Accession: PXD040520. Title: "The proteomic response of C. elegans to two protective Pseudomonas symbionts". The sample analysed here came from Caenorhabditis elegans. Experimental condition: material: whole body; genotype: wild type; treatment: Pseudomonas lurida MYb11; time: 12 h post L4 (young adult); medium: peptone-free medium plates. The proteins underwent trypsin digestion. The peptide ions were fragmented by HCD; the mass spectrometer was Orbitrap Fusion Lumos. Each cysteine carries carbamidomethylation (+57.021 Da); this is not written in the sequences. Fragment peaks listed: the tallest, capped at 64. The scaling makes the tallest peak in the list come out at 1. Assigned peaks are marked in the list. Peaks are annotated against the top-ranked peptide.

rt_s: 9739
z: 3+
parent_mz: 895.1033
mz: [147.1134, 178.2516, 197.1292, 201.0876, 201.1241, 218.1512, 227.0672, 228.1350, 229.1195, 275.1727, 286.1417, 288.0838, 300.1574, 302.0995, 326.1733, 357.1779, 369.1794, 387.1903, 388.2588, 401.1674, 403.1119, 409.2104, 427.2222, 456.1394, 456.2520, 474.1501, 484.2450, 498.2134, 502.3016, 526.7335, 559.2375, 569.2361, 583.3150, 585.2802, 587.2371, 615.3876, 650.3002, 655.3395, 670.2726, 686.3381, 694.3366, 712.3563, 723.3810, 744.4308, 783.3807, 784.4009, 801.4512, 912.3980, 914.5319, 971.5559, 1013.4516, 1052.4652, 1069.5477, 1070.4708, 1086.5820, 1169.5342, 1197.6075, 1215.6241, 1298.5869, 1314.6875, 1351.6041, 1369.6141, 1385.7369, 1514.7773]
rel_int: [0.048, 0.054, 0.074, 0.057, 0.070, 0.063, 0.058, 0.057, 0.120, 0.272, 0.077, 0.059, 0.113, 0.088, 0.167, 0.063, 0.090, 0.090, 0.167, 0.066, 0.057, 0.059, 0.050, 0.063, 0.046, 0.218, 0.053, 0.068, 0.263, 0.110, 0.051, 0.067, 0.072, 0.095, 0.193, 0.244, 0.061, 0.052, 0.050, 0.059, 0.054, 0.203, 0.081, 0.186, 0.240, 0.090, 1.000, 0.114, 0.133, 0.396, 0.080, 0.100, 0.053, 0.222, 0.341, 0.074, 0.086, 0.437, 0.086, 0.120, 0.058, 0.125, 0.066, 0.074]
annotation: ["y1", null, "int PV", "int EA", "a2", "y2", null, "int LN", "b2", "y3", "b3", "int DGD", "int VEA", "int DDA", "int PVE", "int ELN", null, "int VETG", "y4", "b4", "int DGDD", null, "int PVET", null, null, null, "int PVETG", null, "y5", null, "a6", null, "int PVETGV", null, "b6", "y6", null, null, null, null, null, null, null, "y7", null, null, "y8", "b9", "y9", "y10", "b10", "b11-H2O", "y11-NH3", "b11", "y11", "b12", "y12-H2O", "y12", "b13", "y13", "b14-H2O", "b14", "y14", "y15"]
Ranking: {"IDGDDAPVETGVEAVEDGLGELNLGAK": 0.99}
Modified residues: none | Intensity explained: 78% | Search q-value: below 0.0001 | Taxon: Caenorhabditis elegans | Observed mass: 2682.288 Da | Residues the ladder does not order: I1-D2, D5-A6, P7-E9